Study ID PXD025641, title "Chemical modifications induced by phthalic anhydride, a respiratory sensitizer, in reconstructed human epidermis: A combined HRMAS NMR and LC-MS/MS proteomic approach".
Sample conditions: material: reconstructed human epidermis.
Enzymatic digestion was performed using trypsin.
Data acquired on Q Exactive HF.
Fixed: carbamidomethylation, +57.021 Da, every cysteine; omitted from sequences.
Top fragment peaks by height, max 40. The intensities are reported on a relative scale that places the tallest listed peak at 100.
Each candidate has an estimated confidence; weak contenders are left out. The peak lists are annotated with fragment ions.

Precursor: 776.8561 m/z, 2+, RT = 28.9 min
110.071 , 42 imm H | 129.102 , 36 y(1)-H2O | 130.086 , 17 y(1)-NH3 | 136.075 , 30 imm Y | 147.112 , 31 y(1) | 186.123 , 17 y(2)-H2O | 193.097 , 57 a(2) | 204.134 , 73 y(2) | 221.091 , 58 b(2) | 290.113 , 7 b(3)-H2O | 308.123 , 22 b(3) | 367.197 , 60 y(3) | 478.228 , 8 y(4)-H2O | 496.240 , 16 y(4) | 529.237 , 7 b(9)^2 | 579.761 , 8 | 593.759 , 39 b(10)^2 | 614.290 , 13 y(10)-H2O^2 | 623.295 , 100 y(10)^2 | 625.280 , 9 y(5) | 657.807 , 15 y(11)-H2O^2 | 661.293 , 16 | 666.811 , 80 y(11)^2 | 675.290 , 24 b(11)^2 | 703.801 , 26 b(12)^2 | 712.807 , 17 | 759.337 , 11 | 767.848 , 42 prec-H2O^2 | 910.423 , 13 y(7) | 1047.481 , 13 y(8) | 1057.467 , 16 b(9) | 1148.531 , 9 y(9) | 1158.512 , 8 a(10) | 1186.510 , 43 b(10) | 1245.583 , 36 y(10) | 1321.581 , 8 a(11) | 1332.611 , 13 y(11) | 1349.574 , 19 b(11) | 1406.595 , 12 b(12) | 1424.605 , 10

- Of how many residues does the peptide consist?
  Length: 13 residues.

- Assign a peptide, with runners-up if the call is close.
  GYSPTHREEEYGK
Posterior probability: 99%

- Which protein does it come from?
  Filaggrin (FLG, P20930), residues 163 to 175.

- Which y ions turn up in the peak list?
  y1, y2, y3, y4, y5, y7, y8, y9, y10 and y11.